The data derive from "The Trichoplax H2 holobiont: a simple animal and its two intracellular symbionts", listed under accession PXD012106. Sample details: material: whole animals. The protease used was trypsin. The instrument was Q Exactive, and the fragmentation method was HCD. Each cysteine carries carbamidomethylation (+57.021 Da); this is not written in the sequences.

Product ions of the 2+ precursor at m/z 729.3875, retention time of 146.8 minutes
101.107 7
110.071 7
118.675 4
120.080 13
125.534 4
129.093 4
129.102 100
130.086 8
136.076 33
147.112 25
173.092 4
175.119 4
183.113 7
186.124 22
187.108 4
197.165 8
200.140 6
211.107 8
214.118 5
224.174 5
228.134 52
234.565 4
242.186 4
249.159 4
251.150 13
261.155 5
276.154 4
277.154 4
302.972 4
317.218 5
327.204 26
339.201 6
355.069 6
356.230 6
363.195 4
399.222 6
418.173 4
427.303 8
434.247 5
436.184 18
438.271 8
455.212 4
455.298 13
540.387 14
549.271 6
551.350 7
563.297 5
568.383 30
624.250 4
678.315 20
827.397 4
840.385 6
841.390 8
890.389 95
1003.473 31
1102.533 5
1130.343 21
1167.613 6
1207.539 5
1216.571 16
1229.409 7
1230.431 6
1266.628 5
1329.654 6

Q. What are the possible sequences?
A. KLNVIPDELCEK, high

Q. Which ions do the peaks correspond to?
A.
a1 101.107
y1-H2O 129.102
y1-NH3 130.086
y1 147.112
internal-NV-CO 186.124
internal-LN-CO 200.140
internal-NV 214.118
b2-H2O 224.174
internal-LN 228.134
b2 242.186
y2 276.154
internal-LNV 327.204
b3-NH3 339.201
b3 356.230
y3-H2O 418.173
a4 427.303
y3 436.184
b4-NH3 438.271
internal-IPDE 455.212
b4 455.298
a5 540.387
y4 549.271
b5-NH3 551.350
b5 568.383
y5 678.315
y7 890.389
y8 1003.473
y9 1102.533
y10 1216.571
y11 1329.654

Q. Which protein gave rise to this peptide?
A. Class II aldolase/adducin N-terminal domain-containing protein (TRIADDRAFT_64226, B3S6Q8, Trichoplax adhaerens), residues 238 to 249.

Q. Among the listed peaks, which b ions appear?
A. b2, b3, b4 and b5.